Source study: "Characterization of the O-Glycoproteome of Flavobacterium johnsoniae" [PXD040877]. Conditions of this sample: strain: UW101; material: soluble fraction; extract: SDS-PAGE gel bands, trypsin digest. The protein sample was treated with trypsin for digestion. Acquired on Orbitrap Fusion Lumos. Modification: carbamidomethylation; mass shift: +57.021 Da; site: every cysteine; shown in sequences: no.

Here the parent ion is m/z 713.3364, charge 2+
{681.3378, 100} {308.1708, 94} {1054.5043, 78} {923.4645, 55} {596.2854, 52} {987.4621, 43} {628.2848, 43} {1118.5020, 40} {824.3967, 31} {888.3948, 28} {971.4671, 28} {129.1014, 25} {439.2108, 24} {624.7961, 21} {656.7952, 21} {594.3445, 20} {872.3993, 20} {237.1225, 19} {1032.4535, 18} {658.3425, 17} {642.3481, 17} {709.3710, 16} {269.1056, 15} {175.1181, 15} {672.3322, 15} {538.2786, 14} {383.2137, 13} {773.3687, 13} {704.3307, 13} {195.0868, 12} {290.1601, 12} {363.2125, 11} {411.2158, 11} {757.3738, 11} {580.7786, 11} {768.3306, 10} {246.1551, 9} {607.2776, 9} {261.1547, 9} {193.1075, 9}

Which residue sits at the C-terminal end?
Residue: arginine (R).

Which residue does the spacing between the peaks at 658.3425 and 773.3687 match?
Gap 115.0262: aspartate (D), residue mass 115.0269.

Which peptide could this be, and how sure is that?
LGHMVDDKM(+15.99)HAR
Est. probability: 0.99

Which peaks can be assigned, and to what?
175.1181 = y1 | 195.0868 = int(GH) | 246.1551 = y2 | 269.1056 = int(HM) | 290.1601 = b3-H2O | 308.1708 = b3 | 383.2137 = y3 | 411.2158 = a4 | 439.2108 = b4 | 538.2786 = b5 | 594.3445 = y5-CH4SO | 596.2854 = y10-CH4SO^2 | 624.7961 = y11-CH4SO^2 | 628.2848 = y10^2 | 656.7952 = y11^2 | 658.3425 = y5 | 681.3378 = precursor-CH4SO^2 | 704.3307 = precursor-H2O^2 | 709.3710 = y6-CH4SO | 768.3306 = b7 | 773.3687 = y6 | 824.3967 = y7-CH4SO | 888.3948 = y7 | 923.4645 = y8-CH4SO | 987.4621 = y8 | 1054.5043 = y9-CH4SO | 1118.5020 = y9

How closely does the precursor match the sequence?
Taking 713.3399 as the calculated m/z, the error equals -4.9 ppm.

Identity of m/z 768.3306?
m/z 768.3306 is identified as b7, representing the first 7 residues (LGHMVDD), charge 1+.

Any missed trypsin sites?
1 left uncut: after K8.

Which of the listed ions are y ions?
y1, y2, y3, y5, y6, y7, y8, y9, y10 and y11.